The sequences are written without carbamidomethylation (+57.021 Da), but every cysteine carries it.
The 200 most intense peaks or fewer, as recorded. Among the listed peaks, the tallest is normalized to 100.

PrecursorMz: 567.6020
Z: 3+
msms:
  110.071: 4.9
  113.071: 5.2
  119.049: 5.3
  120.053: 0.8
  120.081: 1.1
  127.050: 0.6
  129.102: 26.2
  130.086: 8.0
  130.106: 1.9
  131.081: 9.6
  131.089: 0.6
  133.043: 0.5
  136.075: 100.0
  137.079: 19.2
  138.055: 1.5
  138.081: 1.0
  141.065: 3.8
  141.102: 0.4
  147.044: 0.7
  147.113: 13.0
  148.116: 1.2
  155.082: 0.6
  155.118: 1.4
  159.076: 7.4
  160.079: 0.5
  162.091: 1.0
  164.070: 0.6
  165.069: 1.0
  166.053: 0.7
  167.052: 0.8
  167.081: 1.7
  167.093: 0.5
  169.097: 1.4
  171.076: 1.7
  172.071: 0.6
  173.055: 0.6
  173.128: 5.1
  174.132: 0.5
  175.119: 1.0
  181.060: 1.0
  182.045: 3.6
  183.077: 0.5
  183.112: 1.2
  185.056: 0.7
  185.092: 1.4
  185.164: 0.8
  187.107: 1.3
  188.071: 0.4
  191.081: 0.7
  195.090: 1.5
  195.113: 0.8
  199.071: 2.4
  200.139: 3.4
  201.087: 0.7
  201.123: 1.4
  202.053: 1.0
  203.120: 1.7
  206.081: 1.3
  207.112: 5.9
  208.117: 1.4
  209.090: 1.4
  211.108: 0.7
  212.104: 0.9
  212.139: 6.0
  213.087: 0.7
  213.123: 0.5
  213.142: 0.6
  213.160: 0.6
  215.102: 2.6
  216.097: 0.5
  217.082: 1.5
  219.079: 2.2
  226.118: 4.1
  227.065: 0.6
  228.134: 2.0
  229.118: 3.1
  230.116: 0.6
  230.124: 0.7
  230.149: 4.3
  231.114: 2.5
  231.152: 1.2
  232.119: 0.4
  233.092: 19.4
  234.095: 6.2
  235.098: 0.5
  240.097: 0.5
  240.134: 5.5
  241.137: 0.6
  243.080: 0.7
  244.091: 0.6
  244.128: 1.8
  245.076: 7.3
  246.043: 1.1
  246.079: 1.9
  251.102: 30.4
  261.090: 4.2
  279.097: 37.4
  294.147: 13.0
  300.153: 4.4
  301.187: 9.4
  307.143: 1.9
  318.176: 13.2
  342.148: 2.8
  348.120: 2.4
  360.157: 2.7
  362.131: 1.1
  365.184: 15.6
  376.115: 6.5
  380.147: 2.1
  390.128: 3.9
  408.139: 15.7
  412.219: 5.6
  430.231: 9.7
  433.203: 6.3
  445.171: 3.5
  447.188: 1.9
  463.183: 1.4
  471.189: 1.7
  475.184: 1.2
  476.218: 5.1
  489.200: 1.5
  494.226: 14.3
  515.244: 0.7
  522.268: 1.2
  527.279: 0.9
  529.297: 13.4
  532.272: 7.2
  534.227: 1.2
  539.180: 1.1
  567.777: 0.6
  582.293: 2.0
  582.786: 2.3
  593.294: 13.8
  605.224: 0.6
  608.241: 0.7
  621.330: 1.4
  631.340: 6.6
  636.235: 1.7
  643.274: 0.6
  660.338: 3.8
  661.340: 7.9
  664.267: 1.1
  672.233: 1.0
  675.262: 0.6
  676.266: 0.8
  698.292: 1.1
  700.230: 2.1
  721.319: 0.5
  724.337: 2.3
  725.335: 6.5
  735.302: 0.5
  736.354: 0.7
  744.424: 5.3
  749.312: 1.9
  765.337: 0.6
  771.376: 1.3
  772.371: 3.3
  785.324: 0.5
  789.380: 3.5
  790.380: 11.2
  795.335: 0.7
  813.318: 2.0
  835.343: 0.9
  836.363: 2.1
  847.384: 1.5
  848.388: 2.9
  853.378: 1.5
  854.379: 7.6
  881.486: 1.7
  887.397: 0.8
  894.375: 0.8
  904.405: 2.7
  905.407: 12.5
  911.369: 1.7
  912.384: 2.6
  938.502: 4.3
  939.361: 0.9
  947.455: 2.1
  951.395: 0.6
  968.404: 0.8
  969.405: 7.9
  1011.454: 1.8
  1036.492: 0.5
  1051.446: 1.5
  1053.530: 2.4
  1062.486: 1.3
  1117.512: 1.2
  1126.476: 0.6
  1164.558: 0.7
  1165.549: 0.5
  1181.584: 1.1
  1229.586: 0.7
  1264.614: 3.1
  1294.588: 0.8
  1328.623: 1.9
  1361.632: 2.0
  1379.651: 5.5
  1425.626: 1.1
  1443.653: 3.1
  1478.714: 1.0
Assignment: GTVDM(+15.99)QDGHLVVN(+0.98)GNK (firm)
Mods: oxidation on M5 and deamidation on N13; Cleavages seen: 14 of 15; From protein: Glyceraldehyde-3-phosphate dehydrogenase (GAPDH, M4Q0P2)
Fragment assignments:
147.11 → y1
131.08 → y2^2
318.18 → y3
433.20 → y4
532.27 → y5
631.34 → y6
744.42 → y7
881.49 → y8
938.50 → y9
1053.53 → y10
1181.58 → y11
1328.62 → y12
1443.65 → y13
159.08 → b2
129.10 → y1-H2O
130.09 → y1-NH3
244.13 → y2-NH3
515.24 → y5-NH3
1164.56 → y11-NH3
582.29 → y11-H2O^2
582.79 → y11-NH3^2
1379.65 → y13-CH4SO
1478.71 → y14-CH4SO
141.07 → b2-H2O
240.13 → b3-H2O
939.36 → b9-H2O
230.15 → a3
110.07 → H immonium
130.11 → y1-H2O M+1
131.09 → y1-NH3 M+1
148.12 → y1 M+1
160.08 → b2 M+1
231.15 → a3 M+1
241.14 → b3-H2O M+1

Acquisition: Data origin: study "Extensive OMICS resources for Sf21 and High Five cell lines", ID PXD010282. Organisms in this study: Spodoptera frugiperda and Trichoplusia ni. The sample: strain: Sf21; material: cells; extract: tryptic peptides, high pH reversed-phase prefractionated; method: MaxQuant Andromeda peak list, HCD FTMS. Proteins were subjected to digestion with trypsin. Processing: isotope clusters collapsed and converted to charge 1; other peaks left as measured.